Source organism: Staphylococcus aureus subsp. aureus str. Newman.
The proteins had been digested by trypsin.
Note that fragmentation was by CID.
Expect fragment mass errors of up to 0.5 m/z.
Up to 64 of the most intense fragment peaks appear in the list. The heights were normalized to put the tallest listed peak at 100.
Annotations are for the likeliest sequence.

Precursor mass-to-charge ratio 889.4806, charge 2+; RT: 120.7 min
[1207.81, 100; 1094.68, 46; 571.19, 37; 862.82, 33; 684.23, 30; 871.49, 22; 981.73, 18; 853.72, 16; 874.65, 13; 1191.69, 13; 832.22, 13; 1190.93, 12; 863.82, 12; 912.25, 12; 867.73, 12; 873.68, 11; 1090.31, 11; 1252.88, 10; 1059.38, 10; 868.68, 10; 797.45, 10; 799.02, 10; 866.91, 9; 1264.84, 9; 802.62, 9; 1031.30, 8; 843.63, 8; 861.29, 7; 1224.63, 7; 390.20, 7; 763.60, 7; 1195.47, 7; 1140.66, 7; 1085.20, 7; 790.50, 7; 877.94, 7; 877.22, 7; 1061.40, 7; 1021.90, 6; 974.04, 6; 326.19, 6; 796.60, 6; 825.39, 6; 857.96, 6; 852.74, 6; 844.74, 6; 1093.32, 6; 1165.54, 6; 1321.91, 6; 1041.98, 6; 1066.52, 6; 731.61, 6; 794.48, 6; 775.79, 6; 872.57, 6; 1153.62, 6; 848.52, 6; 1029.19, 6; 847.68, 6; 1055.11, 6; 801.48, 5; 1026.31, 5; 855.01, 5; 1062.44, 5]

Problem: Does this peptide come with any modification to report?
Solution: Yep: oxidation on M15.

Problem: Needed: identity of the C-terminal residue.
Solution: Tyrosine, Y.

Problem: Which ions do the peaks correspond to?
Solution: {"1207.81": "b11", "1094.68": "b10", "571.19": "y6", "684.23": "y7", "981.73": "b9", "797.45": "y8", "799.02": "b16^2+", "1264.84": "b12", "1224.63": "y12", "1321.91": "b13", "1153.62": "y11"}

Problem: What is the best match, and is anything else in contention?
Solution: NLVNIADKIIIGGGM(ox)AY
Estimated confidence: confident
Competing matches: none in contention

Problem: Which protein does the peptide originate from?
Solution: Phosphoglycerate kinase (pgk, A6QF82), residues 212 to 228.

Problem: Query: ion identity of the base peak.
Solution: That's b11 at m/z 1207.81, in other words the first 11 residues (NLVNIADKIII), charge 1+.

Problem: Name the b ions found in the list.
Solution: b9, b10, b11, b12, b13 and b16.